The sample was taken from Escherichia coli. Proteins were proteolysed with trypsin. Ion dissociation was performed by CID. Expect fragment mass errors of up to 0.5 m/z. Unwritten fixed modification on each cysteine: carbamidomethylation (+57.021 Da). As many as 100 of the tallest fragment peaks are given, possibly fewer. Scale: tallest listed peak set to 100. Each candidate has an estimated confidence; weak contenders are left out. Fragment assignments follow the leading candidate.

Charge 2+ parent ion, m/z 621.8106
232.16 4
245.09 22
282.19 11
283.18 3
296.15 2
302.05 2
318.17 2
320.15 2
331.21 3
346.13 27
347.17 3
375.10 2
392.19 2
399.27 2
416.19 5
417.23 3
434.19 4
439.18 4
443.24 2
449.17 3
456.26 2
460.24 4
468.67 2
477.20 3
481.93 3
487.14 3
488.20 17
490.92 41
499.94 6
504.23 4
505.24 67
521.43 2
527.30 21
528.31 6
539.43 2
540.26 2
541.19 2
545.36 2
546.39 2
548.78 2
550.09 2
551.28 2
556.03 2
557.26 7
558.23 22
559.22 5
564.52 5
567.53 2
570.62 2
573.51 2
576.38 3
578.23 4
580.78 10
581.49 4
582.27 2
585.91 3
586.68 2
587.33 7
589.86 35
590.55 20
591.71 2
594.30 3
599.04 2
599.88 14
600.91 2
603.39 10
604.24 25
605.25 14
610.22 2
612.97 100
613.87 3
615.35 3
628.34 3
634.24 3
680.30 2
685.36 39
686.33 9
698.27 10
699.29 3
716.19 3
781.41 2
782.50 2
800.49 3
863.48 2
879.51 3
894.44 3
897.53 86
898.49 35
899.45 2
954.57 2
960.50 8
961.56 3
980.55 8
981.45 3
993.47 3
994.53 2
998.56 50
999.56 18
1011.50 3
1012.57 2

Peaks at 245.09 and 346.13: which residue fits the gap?
The gap amounts to 101.04; the matching residue is threonine (T) at residue mass 101.05.

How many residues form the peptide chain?
12 residues in total.

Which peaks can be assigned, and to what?
  232.16 y2
  245.09 b2
  331.21 y3
  346.13 b3
  490.92 y10-H2O++
  527.30 y5
  528.31 y5 13C
  558.23 b5
  559.22 b5 13C
  612.97 precursor-H2O++
  615.35 b6
  628.34 y6
  685.36 y7
  686.33 y7 13C
  698.27 b7-H2O
  699.29 b7-H2O 13C
  716.19 b7
  800.49 y8
  879.51 y9-H2O
  894.44 b9-H2O
  897.53 y9
  898.49 y9 13C
  980.55 y10-H2O
  993.47 b10-H2O
  994.53 b10-H2O 13C
  998.56 y10
  999.56 y10 13C
  1011.50 b10
  1012.57 b10 13C

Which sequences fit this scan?
PM[Oxidation]TPDGTPVVGR
Probability: 99%

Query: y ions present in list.
y2, y3, y5, y6, y7, y8, y9 and y10.